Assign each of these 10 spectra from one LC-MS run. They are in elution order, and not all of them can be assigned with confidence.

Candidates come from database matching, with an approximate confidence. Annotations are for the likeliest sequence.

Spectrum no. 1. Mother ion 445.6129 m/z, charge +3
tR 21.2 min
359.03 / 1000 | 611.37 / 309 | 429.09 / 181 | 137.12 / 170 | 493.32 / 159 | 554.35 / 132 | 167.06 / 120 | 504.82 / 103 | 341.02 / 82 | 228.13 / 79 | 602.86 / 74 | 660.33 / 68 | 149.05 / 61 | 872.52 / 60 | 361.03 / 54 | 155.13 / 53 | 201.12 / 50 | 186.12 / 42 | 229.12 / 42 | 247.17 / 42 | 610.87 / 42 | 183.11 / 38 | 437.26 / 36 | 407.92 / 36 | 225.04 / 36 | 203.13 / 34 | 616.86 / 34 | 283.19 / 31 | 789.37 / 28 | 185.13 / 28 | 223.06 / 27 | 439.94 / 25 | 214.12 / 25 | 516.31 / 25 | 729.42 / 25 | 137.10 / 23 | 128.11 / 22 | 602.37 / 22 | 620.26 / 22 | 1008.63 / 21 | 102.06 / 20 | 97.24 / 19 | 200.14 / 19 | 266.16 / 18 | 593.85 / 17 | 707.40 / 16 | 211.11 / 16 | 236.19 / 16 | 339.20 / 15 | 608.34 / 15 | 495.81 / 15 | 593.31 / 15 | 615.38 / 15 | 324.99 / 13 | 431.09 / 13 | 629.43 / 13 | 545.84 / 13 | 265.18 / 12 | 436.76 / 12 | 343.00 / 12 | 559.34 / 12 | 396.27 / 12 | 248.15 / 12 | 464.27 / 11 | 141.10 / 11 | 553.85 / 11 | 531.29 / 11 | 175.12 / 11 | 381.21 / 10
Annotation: y1 = 155.13, y2 = 283.19, y3 = 396.27, y4 = 493.32, y4^2+ = 247.17, y5 = 629.43, y7 = 872.52, y7^2+ = 436.76, y8 = 1008.63, y8^2+ = 504.82, y9^2+ = 554.35, y10^2+ = 611.37, y10^3+ = 407.92, b2 = 228.13, y1-H2O = 137.12, y2-H2O = 265.18, y2-NH3 = 266.16, y8-H2O^2+ = 495.81, y9-NH3^2+ = 545.84, y10-H2O^2+ = 602.37, y10-NH3^2+ = 602.86, b2-NH3 = 211.11, b5-H2O = 559.34, a2 = 200.14, precursor-NH3^3+ = 439.94, internal PLQ = 339.20, internal NVK(+8)N = 464.27, internal K(+8)NEK(+8) = 516.31, imm(E) = 102.06
Peptide candidates:
#1 INVK(+8)NEK(+8)PLQK(+8): 0.99
Molecular formula: C40[13C]18H103N11[15N]6O17
Taxon: Drosophila melanogaster

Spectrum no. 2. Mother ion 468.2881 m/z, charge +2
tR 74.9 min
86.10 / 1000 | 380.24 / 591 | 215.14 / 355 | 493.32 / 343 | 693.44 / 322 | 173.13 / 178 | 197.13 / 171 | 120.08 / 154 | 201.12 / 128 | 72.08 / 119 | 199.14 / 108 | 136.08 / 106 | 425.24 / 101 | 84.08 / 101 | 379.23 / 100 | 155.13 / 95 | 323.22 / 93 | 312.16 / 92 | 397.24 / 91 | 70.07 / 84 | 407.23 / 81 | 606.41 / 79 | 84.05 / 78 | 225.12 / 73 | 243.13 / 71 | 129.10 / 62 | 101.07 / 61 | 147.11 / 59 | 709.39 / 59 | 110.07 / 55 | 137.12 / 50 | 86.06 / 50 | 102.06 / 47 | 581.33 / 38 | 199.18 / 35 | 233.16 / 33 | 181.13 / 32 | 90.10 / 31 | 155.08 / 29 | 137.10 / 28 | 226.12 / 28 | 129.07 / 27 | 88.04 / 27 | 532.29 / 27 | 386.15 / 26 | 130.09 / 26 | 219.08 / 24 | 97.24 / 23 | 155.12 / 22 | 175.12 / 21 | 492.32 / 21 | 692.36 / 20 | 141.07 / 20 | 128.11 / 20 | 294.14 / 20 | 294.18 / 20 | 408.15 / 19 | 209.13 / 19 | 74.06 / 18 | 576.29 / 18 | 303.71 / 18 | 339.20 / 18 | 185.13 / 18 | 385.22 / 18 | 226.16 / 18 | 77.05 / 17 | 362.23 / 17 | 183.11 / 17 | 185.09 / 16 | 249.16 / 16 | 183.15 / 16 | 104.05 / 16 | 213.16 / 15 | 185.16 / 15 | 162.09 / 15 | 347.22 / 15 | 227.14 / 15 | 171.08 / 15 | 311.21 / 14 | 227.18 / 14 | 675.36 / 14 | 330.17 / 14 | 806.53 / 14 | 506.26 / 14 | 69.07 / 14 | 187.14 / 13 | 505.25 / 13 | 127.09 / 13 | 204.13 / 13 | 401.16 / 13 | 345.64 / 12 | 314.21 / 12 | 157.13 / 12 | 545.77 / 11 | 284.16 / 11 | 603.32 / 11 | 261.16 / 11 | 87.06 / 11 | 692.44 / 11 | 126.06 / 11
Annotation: y1 = 155.13, y2 = 226.16, y3 = 323.22, y4 = 380.24, y5 = 493.32, y6 = 606.41, y6^2+ = 303.71, y7 = 693.44, y7^2+ = 347.22, y8 = 806.53, b2 = 243.13, b3 = 330.17, y1-H2O = 137.12, y4-H2O = 362.23, b2-H2O = 225.12, b3-H2O = 312.16, b4-H2O = 425.24, a1 = 102.06, a2 = 215.14, internal GP-CO = 127.09, internal GP = 155.08, internal LS-CO = 173.13, internal LS-H2O = 183.11, internal LL-CO = 199.18, internal LS = 201.12, internal GPA = 226.12, internal LL = 227.18, internal LSL = 314.21, internal LGPA = 339.20, imm(P) = 70.07, imm(E-H2O) = 84.05, imm(L/I) = 86.10
Peptide candidates:
#1 ELSLLGPAK(+8): 0.99
Molecular formula: C36[13C]6H74N8[15N]2O13
Taxon: Drosophila melanogaster

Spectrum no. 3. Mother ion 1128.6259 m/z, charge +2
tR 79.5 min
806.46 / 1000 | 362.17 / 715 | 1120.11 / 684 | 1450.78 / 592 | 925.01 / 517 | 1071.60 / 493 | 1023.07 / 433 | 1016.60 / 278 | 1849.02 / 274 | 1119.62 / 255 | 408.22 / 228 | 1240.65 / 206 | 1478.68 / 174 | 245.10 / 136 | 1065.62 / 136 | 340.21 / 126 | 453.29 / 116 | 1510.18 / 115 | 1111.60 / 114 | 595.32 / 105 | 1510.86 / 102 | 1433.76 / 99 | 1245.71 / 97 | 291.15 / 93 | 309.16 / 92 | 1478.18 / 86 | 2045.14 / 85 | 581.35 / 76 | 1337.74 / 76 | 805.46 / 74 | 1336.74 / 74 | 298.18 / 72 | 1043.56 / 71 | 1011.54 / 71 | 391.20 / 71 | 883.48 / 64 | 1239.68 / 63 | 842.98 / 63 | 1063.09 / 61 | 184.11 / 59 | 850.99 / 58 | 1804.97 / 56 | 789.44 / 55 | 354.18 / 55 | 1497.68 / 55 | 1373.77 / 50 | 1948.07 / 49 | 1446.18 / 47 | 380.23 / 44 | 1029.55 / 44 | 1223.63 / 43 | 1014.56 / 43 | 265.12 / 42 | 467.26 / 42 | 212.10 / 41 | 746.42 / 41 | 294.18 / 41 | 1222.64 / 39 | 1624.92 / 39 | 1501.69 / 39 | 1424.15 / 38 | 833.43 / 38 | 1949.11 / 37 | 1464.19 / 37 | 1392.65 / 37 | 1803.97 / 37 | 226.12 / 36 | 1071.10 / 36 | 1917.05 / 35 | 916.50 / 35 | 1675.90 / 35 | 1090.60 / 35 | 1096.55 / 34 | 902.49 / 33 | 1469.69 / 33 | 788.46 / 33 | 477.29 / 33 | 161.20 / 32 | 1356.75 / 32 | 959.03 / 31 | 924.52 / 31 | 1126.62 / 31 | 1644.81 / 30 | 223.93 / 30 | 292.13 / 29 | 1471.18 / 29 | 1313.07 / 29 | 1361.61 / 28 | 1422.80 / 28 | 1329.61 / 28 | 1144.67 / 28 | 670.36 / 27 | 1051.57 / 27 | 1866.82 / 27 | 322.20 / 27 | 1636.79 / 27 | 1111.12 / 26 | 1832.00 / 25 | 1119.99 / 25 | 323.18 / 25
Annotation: y3 = 340.21, y4 = 453.29, y5 = 581.35, y7 = 806.46, y9 = 1016.60, y10 = 1144.67, y11 = 1245.71, y12 = 1373.77, y16 = 1849.02, y16^2+ = 925.01, y18 = 2045.14, y18^2+ = 1023.07, y19^2+ = 1071.60, b2 = 212.10, b3 = 309.16, b4 = 408.22, b7 = 746.42, b8 = 883.48, b9 = 1011.54, b11 = 1240.65, b13 = 1450.78, b15 = 1675.90, b16 = 1803.97, b17 = 1917.05, b17^2+ = 959.03, b19^2+ = 1051.57, y3-H2O = 322.20, y3-NH3 = 323.18, y7-NH3 = 789.44, y12-NH3 = 1356.75, y16-NH3 = 1832.00, y16-NH3^2+ = 916.50, y18-NH3^2+ = 1014.56, y19-NH3^2+ = 1063.09, b3-H2O = 291.15, b3-NH3 = 292.13, b4-NH3 = 391.20, b11-H2O = 1222.64, b13-NH3 = 1433.76, a2 = 184.11, a4 = 380.23, precursor-H2O^2+ = 1119.62, precursor-NH3^2+ = 1120.11, internal PQ = 226.12, internal PPV = 294.18, internal PQQ = 354.18, internal IPQQ = 467.26, internal PQQLQ = 595.32, b16 isotope = 1804.97
Peptide candidates:
#1 NPPVPQLHQTQPIPQQLQGK(+8): 0.99
Molecular formula: C94[13C]6H162N28[15N]2O29
Taxon: Drosophila melanogaster

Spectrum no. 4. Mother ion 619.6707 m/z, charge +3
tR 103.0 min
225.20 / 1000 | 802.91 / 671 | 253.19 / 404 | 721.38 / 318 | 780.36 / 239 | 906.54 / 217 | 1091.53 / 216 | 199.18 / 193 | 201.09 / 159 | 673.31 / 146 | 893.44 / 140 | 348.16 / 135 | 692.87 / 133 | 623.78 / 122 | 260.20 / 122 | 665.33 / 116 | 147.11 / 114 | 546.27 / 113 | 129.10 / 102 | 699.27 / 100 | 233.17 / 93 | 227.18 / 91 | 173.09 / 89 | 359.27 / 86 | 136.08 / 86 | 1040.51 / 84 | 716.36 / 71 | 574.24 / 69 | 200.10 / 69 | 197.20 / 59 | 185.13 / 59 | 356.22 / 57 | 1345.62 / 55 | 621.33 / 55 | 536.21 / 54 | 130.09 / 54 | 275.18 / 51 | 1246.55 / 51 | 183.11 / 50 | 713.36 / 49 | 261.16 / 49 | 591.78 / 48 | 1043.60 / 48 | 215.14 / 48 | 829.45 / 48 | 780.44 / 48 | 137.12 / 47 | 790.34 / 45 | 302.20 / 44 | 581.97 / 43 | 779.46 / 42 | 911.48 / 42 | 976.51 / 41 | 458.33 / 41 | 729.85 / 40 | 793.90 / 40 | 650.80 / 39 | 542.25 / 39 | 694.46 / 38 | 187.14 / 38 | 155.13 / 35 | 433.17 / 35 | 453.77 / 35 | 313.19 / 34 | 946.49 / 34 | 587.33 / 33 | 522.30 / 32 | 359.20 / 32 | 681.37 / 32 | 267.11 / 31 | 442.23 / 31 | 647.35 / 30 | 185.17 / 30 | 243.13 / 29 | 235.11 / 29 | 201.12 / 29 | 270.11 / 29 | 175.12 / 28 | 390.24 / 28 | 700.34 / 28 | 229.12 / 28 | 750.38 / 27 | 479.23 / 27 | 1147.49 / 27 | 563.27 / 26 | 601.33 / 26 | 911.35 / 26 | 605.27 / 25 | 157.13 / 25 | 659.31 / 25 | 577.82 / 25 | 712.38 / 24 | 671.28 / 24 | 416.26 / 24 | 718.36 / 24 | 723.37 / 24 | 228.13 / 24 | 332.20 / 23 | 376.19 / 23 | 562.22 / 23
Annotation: y1 = 147.11, y2 = 260.20, y3 = 359.27, y4 = 458.33, y6 = 694.46, y8 = 906.54, y8^2+ = 453.77, y9 = 1043.60, y9^2+ = 522.30, y12^2+ = 692.87, y13^2+ = 721.38, y14^2+ = 802.91, b2 = 253.19, b3 = 416.26, b11^2+ = 650.80, b12^2+ = 700.34, y1-H2O = 129.10, y1-NH3 = 130.09, y10-H2O^2+ = 577.82, y13-H2O^2+ = 712.38, y14-H2O^2+ = 793.90, a2 = 225.20, internal EH = 267.11, internal GPD = 270.11, internal YGPD = 433.17, internal PDHVVV = 647.35, imm(Y) = 136.08
Peptide candidates:
#1 (+26)-LLYGPDEHPDHVVVIK: 0.80

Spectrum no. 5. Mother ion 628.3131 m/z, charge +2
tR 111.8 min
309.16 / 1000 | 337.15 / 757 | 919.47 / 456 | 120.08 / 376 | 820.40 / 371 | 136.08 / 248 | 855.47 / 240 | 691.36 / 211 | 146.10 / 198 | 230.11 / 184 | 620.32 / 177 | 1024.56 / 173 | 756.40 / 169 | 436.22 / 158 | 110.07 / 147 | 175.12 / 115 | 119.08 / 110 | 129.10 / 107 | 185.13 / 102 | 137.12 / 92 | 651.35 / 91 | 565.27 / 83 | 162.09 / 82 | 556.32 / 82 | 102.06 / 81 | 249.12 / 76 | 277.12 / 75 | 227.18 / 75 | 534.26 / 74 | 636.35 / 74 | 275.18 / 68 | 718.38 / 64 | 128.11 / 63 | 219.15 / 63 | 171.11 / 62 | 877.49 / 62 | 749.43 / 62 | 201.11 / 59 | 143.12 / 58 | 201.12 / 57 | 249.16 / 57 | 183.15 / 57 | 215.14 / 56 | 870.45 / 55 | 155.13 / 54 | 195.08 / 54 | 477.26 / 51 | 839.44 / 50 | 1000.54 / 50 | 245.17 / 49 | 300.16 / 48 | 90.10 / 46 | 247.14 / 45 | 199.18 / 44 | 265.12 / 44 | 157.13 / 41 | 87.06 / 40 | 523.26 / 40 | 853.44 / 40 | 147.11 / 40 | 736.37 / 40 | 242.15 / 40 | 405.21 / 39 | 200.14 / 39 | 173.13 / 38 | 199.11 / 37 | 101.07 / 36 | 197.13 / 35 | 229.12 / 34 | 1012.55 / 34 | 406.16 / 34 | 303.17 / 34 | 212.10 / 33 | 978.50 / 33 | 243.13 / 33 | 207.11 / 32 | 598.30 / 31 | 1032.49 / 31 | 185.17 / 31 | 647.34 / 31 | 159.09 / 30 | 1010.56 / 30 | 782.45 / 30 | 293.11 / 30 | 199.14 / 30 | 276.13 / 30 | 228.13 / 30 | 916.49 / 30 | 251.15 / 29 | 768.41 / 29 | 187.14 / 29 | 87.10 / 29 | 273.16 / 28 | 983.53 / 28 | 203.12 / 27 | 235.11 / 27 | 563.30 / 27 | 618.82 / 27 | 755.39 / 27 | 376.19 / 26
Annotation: y1 = 175.12, y5 = 563.30, y6 = 620.32, y7 = 691.36, y8 = 820.40, y9 = 919.47, b2 = 337.15, b3 = 436.22, b4 = 565.27, y6-CH4SO = 556.32, y8-CH4SO = 756.40, y9-CH4SO = 855.47, a1 = 162.09, a2 = 309.16, internal AV-CO = 143.12, internal AV = 171.11, internal VE-CO = 201.12, internal FV-CO = 219.15, internal VE = 229.12, internal FV = 247.14, internal VEA = 300.16, internal FVE = 376.19, imm(E) = 102.06, imm(F) = 120.08, imm(Y) = 136.08
Peptide candidates:
#1 (+26)-YFVEAGAM(ox)AVR: 0.85
Taxon: Drosophila melanogaster

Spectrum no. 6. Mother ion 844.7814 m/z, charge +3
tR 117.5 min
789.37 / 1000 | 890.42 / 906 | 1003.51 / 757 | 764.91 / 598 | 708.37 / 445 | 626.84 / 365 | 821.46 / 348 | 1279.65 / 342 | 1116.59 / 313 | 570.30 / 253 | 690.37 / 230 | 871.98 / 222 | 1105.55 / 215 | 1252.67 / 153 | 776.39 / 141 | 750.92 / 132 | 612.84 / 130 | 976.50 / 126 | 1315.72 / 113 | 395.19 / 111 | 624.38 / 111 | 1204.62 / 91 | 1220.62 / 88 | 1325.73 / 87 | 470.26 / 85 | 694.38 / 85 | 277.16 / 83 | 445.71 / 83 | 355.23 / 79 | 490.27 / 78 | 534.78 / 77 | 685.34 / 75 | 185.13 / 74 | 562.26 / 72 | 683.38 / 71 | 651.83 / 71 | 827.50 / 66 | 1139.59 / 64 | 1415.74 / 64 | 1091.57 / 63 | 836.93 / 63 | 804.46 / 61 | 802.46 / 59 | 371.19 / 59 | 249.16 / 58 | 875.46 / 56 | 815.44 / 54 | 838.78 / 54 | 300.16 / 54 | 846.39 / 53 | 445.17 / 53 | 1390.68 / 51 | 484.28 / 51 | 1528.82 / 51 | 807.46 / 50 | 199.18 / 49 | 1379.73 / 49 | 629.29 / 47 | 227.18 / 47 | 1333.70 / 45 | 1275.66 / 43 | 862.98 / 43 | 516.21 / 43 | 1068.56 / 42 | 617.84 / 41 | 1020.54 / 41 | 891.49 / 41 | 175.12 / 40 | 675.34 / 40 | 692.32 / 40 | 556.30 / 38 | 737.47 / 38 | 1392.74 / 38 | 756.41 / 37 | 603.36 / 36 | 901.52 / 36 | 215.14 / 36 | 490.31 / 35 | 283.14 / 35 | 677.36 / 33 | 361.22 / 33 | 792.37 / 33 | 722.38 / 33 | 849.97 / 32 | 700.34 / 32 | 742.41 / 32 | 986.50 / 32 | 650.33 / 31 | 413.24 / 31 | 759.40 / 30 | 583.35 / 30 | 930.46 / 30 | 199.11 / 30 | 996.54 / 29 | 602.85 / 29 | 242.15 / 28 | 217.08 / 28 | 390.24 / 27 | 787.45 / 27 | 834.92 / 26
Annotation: y1 = 175.12, y3 = 361.22, y4 = 490.27, y6 = 692.32, y7 = 789.37, y7^2+ = 395.19, y8 = 890.42, y8^2+ = 445.71, y9 = 1003.51, y10 = 1116.59, y11 = 1279.65, y12 = 1392.74, b5 = 624.38, b9 = 1068.56, b9^2+ = 534.78, b10 = 1139.59, b10^2+ = 570.30, b11 = 1252.67, b11^2+ = 626.84, b12 = 1415.74, b12^2+ = 708.37, b13 = 1528.82, b13^2+ = 764.91, b14^2+ = 821.46, b15^2+ = 871.98, b11-H2O^2+ = 617.84, b15-H2O^2+ = 862.98, precursor-NH3^3+ = 838.78, internal AI = 185.13, internal PT = 199.11, internal LI-CO = 199.18, internal IT = 215.14, internal ES = 217.08, internal LI = 227.18, internal IY-CO = 249.16, internal IY = 277.16, internal DAI = 300.16, internal IYL = 390.24, internal PTMD = 445.17, internal PTMDA = 516.21, internal PTMDAI = 629.29
Peptide candidates:
#1 KREPLPTMDAIYLITPSDESVR isolated at M+1: 0.99
Molecular formula: C111H183N29O36S
Taxon: Drosophila melanogaster

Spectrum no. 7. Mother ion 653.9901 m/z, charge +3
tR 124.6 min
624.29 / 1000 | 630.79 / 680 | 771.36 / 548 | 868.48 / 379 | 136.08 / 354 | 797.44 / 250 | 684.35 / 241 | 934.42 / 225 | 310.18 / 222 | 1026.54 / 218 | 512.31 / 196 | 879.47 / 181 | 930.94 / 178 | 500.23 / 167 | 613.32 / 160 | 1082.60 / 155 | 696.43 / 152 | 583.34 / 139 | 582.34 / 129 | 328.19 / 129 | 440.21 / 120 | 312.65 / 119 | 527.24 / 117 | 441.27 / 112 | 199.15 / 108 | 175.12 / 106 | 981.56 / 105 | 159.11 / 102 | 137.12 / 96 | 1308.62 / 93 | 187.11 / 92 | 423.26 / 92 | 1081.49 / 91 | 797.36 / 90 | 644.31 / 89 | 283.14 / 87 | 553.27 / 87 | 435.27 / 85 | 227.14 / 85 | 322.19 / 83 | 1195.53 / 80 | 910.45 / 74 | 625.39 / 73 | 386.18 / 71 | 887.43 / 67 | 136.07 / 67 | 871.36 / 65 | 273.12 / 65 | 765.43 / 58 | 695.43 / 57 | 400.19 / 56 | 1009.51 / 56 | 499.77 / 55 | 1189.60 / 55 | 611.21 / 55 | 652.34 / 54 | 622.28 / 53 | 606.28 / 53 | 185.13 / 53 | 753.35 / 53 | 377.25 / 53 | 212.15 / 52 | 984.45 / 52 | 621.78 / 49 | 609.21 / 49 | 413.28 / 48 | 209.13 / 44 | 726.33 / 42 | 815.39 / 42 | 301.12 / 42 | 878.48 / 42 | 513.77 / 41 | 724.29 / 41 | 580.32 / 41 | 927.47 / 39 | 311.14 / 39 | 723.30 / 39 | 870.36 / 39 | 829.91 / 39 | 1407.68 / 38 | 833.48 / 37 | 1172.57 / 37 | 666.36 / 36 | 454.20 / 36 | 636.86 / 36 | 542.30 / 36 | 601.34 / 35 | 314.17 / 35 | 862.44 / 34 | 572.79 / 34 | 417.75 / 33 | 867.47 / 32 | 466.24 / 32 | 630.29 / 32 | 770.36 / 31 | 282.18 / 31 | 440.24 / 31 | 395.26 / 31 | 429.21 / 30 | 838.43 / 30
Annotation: y2 = 212.15, y3 = 440.21, y4 = 527.24, y5 = 624.29, y5^2+ = 312.65, y6 = 771.36, y6^2+ = 386.18, y7 = 934.42, y8 = 1081.49, y9 = 1195.53, y10 = 1308.62, y11 = 1407.68, y13^2+ = 829.91, y14^2+ = 887.43, y15^2+ = 930.94, b2 = 187.11, b5 = 553.27, b6 = 652.34, b7 = 765.43, b8 = 879.47, b8^2+ = 440.24, b9 = 1026.54, b9^2+ = 513.77, b10 = 1189.60, y1-H2O = 137.12, y5-H2O = 606.28, y6-H2O = 753.35, b8-NH3 = 862.44, b9-NH3 = 1009.51, b10-NH3 = 1172.57, a2 = 159.11, internal FY-CO = 283.14, internal FY = 311.14, internal SDDK(+8) = 454.20, internal DDK(+8)V = 466.24, imm(Y) = 136.08
Peptide candidates:
#1 VSDDK(+8)VLNFYFPSC(nem)GK(+8): 0.99
Molecular formula: C77[13C]12H130N16[15N]4O27S

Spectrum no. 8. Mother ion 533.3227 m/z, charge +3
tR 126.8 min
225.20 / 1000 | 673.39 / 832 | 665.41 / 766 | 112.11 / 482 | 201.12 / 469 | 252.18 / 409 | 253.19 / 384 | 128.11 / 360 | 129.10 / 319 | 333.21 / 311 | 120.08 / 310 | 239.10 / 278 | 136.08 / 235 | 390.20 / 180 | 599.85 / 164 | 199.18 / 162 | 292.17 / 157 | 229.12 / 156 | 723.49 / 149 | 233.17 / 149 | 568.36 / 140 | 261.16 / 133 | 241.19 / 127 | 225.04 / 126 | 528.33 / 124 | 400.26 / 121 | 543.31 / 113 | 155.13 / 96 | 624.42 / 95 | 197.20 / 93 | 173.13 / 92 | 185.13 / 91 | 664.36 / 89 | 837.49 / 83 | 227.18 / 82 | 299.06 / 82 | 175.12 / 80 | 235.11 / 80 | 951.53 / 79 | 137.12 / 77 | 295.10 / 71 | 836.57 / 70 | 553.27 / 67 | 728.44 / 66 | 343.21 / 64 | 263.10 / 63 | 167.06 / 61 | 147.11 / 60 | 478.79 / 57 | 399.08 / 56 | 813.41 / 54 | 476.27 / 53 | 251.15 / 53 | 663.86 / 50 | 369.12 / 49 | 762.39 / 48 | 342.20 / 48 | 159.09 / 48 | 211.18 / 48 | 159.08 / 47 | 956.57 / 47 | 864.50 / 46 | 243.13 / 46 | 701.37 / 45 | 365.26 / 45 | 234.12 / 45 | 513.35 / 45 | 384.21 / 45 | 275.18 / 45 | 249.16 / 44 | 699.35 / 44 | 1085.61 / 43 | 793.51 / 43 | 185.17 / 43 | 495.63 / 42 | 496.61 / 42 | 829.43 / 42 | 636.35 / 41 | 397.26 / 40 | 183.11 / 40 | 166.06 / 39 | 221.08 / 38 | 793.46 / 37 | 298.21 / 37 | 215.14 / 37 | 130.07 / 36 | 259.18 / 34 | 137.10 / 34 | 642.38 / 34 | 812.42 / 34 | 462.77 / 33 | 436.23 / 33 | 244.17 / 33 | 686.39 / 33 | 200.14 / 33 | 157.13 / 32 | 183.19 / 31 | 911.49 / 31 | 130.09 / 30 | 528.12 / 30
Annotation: y1 = 175.12, y3 = 343.21, y5 = 568.36, y6 = 665.41, y6^2+ = 333.21, y7 = 793.51, y7^2+ = 397.26, y8 = 956.57, y8^2+ = 478.79, y9 = 1085.61, y9^2+ = 543.31, y10^2+ = 599.85, y11^2+ = 673.39, b2 = 253.19, b3 = 400.26, b4 = 513.35, b5 = 642.38, a1 = 112.11, a2 = 225.20, internal LE-CO = 215.14, internal IF-CO = 233.17, internal LE = 243.13, internal IF = 261.16, internal YK = 292.17, internal FLE = 390.20, internal FLEY = 553.27, imm(F) = 120.08, imm(Y) = 136.08
Peptide candidates:
#1 (+26)-IIFLEYKPPKPAR: 0.80

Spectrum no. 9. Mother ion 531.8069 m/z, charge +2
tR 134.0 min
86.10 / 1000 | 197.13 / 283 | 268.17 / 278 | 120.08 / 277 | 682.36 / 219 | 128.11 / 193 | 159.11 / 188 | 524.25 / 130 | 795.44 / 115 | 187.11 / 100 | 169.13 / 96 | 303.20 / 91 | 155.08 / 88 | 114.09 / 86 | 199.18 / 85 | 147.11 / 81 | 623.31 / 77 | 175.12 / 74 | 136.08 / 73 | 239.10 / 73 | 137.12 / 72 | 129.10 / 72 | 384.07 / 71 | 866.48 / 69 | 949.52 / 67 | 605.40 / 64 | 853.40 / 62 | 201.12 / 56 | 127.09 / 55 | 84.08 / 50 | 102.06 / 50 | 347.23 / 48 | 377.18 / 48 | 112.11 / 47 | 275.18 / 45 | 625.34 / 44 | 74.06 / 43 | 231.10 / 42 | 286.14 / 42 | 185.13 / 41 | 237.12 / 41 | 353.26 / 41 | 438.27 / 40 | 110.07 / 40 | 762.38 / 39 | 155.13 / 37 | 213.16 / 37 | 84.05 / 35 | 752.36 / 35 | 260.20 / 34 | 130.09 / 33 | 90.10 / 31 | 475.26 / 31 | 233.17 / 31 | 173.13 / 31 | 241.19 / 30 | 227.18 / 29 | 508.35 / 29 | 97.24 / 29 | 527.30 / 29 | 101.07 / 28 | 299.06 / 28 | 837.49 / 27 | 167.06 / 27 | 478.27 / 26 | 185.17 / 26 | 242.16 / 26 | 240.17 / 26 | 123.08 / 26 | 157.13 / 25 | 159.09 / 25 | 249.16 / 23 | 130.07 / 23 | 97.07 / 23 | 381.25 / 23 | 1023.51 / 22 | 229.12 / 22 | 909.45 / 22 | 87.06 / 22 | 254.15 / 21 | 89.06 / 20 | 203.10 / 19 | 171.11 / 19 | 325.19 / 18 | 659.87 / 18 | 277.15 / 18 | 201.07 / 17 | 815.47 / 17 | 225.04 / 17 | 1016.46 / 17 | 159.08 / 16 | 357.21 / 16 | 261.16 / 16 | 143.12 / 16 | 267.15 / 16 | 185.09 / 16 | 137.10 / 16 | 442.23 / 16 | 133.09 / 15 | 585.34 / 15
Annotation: none made
Peptide candidates: unknown

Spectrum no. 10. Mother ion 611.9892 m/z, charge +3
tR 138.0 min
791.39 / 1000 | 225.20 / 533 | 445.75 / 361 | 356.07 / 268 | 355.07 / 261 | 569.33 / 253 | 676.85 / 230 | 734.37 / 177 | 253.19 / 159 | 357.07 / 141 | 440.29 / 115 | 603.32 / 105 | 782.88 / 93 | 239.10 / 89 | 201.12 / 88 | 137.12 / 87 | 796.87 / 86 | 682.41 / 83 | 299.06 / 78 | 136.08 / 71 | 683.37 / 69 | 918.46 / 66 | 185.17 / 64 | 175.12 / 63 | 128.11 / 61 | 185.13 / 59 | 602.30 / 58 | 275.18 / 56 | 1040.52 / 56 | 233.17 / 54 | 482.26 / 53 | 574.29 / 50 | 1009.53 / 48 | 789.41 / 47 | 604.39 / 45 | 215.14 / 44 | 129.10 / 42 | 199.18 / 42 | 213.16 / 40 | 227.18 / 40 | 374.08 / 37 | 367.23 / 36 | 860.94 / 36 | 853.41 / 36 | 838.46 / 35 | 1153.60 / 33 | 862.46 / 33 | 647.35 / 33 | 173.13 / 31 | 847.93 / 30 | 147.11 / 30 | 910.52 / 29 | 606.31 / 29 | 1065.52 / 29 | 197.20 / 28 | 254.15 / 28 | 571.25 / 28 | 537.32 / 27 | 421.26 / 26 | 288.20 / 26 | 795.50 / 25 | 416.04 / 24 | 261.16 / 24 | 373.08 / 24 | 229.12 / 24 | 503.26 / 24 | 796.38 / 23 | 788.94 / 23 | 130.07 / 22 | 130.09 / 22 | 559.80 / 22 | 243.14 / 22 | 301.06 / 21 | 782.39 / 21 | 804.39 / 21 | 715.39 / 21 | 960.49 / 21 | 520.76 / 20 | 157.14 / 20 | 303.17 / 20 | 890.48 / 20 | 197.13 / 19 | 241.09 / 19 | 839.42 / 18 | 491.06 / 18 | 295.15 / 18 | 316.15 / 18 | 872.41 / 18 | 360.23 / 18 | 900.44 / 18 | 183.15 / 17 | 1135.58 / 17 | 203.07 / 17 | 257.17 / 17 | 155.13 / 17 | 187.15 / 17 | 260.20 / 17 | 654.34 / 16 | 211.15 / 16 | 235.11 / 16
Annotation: y1 = 175.12, y3 = 421.26, y5 = 647.35, y7 = 890.48, y7^2+ = 445.75, y8^2+ = 503.26, y9^2+ = 559.80, y10^2+ = 603.32, y11^2+ = 676.85, y12^2+ = 734.37, y13^2+ = 791.39, y14^2+ = 847.93, b2 = 253.19, b3 = 367.23, b4 = 482.26, y13-H2O^2+ = 782.39, y13-NH3^2+ = 782.88, y14-NH3^2+ = 839.42, a2 = 225.20, precursor-NH3^3+ = 606.31, internal SL-CO = 173.13, internal SL = 201.12, internal DS = 203.07, internal LD = 229.12, internal FS = 235.11, internal SLD = 316.15
Peptide candidates:
#1 (+26)-LLNDFSLDSRPEFVR: 0.80

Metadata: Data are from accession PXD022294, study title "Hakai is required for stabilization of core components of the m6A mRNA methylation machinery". Sample source (organism): Drosophila melanogaster. Experimental condition: strain: S2R+; material: cells; silac mix: Hakai knockdown (heavy) vs lacZ control knockdown (light), forward. Enzyme: trypsin. Note that the data were acquired on Q Exactive Plus with HCD fragmentation.